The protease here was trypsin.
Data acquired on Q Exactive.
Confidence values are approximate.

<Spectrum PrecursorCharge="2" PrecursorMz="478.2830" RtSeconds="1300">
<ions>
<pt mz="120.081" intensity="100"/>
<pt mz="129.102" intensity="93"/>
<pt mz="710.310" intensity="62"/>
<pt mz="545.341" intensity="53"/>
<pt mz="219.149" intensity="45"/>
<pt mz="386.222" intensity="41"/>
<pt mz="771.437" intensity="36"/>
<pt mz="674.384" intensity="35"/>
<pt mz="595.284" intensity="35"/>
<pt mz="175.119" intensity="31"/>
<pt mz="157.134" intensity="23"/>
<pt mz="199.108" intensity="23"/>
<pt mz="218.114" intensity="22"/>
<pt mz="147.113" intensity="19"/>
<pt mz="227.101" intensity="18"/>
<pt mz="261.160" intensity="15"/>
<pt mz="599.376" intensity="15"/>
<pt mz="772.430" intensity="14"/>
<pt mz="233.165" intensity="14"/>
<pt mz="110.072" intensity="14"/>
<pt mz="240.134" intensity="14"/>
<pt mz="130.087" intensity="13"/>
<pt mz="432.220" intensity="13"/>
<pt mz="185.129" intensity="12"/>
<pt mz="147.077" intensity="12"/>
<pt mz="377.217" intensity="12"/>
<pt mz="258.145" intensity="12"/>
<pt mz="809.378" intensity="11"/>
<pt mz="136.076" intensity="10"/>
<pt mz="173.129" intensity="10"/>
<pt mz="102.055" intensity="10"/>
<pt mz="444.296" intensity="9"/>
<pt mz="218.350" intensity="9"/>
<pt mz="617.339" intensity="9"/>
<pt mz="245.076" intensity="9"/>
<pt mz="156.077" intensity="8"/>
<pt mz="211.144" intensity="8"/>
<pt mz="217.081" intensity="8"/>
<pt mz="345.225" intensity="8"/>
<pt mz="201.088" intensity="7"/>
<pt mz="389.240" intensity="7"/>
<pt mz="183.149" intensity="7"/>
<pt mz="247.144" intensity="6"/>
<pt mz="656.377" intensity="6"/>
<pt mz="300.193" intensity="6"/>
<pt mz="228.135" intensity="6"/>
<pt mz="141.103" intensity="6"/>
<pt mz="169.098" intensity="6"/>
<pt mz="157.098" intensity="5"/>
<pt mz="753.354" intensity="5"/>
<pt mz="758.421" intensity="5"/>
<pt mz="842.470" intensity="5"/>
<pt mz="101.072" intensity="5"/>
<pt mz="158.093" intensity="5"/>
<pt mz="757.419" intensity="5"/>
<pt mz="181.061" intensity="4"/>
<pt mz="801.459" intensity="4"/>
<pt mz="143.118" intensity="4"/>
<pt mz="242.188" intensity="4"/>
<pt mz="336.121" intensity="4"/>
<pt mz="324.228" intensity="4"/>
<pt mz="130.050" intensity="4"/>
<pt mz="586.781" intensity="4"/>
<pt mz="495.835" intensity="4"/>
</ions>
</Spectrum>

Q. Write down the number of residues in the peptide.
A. 9 residues.

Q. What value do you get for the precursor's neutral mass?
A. From (m/z − 1.00728) × 2 we get 954.551 Da.

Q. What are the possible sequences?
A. IAPETVAVR
How sure: 99%
Also possible: none

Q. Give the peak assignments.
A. 175.12 y1, 345.23 y3, 444.30 y4, 545.34 y5, 674.38 y6, 771.44 y7, 386.22 y7++, 842.47 y8, 185.13 b2, 158.09 y1-NH3, 656.38 y6-H2O, 377.22 y7-H2O++, 157.13 a2, 102.06 imm. E

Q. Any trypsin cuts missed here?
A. None.

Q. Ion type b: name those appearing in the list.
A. b2.